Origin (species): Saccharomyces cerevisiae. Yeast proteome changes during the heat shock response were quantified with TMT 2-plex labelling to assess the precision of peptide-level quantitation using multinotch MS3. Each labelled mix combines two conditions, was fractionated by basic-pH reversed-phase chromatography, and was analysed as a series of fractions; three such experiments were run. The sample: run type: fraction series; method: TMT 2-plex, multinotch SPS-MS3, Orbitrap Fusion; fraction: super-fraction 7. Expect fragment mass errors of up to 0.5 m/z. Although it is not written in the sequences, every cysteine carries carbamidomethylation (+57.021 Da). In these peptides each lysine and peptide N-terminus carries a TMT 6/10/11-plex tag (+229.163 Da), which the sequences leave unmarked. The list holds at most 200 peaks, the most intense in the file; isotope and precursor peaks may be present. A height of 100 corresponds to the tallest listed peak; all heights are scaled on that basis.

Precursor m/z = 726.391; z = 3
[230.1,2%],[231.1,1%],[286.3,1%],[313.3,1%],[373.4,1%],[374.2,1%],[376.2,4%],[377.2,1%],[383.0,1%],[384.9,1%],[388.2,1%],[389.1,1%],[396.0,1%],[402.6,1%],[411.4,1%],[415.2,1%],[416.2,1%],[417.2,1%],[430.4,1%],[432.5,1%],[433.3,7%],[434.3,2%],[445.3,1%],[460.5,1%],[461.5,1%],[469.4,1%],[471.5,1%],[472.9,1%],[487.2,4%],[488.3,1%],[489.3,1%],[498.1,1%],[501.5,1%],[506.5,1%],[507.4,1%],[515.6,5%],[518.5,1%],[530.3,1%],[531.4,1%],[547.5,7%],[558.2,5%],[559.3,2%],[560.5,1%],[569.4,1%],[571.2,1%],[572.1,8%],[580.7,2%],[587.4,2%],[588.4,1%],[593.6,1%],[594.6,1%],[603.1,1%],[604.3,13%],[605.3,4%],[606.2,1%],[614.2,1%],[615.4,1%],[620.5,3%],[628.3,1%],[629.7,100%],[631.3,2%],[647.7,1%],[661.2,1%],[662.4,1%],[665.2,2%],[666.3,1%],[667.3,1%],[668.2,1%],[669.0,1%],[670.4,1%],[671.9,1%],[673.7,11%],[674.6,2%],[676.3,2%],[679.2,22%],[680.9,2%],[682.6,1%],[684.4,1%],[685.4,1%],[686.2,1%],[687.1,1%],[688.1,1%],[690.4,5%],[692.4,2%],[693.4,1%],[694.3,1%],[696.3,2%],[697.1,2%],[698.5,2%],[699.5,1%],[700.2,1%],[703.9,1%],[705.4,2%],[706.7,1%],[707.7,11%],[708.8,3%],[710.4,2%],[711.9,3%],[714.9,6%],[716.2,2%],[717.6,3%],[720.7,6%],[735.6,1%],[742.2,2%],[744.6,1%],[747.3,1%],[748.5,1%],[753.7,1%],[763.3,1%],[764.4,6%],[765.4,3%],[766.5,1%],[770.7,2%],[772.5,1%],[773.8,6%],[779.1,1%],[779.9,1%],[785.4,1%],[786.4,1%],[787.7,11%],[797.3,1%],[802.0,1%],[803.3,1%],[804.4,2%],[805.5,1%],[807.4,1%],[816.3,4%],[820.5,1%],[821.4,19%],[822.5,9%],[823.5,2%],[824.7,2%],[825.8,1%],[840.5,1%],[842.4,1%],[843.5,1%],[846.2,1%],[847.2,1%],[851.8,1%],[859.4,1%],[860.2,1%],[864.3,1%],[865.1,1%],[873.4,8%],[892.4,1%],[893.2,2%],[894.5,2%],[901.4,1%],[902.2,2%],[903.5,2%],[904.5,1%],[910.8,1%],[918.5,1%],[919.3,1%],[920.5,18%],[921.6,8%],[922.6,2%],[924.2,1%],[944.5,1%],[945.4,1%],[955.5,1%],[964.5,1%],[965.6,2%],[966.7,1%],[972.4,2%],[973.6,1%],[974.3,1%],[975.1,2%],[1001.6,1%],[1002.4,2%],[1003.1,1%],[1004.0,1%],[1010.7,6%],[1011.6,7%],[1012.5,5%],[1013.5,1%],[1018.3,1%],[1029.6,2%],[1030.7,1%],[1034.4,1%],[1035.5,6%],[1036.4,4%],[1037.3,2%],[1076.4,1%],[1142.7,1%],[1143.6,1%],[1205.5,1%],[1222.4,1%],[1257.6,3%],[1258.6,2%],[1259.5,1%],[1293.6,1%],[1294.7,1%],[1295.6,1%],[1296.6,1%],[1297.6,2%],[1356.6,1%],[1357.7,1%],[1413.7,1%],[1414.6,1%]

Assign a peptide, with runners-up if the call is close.
TRPMGSIGIDVGCGNGK - 99%

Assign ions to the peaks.
  629.7 b10^2+
  679.2 b11^2+
  821.4 y6
  920.5 y7
  604.3 y4
  787.7 b13^2+
  707.7 b12^2+
  822.5 y6 M+1
  572.1 b9^2+
  921.6 y7 M+1
  433.3 y2
  1011.6 b8-H2O
  764.4 y5
  1035.5 y8
  1036.4 y8 M+1
  605.3 y4 M+1
  376.2 y1
  765.4 y5 M+1
  1257.6 b10
  1258.6 b10 M+1
  1029.6 b8
  434.3 y2 M+1
  1030.7 b8 M+1
  377.2 y1 M+1

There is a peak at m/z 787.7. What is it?
m/z 787.7 is labelled b13^2+, which refers to the first 13 residues (TRPMGSIGIDVGC), charge 2+.

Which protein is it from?
tRNA (carboxymethyluridine(34)-5-O)-methyltransferase (TRM9, P49957), residues 42 to 58.